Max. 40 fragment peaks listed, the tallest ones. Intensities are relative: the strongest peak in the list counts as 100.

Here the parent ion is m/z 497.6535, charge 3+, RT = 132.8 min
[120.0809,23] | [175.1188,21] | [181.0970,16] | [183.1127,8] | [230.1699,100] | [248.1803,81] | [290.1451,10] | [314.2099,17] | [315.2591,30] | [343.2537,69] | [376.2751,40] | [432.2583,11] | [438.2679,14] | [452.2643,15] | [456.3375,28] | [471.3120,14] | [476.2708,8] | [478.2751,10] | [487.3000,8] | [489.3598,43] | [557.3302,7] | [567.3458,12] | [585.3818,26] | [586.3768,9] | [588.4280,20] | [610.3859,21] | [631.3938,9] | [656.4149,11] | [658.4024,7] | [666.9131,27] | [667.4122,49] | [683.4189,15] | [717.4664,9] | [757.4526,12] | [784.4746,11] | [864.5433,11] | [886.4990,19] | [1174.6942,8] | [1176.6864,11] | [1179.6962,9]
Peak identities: 376.2751: y1, 489.3598: y2, 588.4280: y3, 717.4664: y4, 864.5433: y5, 343.2537: b1, 471.3120: b2, 314.2099: b3(2+), 452.2643: b5(2+), 610.3859: b3-NH3, 757.4526: b4-NH3, 886.4990: b5-NH3, 315.2591: a1, 120.0809: Imm-F, 230.1699: cleaved tag
Suggested sequence: (tmt)-IQRFEVLK(tmt) (99%)
Calculated mass: 1489.9386 Da
Error: +0.0 ppm
Matched intensity: 51%
Bonds covered: 7 of 7
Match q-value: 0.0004
Protein: Matrix-remodeling-associated protein 5 (MXRA5, Q9NR99)
Observed mass: 1489.939 Da

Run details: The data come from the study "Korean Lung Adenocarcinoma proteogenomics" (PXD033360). Source species: Homo sapiens. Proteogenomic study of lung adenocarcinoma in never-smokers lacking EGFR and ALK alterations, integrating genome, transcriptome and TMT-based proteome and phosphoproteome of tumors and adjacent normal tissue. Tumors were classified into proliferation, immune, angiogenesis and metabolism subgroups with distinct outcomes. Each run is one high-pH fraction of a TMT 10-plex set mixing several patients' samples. Conditions of this sample: material: lung tissue; clinical group: never-smoker lung adenocarcinoma without EGFR or ALK alteration; extract: tryptic peptides, high-pH reversed-phase fraction, global proteome; fraction: 20. Digested with trypsin. Mass spectrometer: Q Exactive. Fragmentation method: HCD.